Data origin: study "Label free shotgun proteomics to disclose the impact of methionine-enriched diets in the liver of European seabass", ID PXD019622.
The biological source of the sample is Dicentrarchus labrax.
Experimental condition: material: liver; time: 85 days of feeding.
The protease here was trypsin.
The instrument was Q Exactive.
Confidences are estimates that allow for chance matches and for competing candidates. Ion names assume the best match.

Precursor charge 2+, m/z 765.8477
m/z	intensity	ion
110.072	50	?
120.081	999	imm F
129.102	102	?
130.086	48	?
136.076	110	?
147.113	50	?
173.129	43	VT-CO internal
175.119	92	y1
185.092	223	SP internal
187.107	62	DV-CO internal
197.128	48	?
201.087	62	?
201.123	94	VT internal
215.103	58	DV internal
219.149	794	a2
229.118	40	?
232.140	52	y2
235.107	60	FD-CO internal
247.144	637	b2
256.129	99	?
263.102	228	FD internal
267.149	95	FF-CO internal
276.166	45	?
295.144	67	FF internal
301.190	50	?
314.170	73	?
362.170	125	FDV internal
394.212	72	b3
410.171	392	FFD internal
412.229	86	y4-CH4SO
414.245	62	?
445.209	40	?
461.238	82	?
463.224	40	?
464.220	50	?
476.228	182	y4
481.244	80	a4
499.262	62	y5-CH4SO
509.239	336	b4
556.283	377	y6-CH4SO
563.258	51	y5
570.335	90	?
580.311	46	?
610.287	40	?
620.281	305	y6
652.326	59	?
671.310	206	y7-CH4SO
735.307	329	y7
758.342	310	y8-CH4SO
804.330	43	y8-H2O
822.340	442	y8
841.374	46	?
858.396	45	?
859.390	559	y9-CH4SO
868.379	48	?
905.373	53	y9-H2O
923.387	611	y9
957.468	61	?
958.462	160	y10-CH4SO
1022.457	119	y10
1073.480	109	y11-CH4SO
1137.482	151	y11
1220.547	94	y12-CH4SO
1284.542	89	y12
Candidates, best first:
#1 VFFDVTSN(+0.98)GSPM(+15.99)GR	secure, 98%
Modifications: deamidation on N8 and oxidation on M12; Formula: C66H99N17O23S; Calculated monoisotopic mass: 1529.6820 Da; Intensity explained: 86%; Bonds covered: 11 of 13; Protein match: Peptidyl-prolyl cis-trans isomerase (ppiaa, A0A8P4GLS2); Position in protein: 6-19; Taxon: Dicentrarchus labrax; Order taken from the database: V1-F2, P11-M12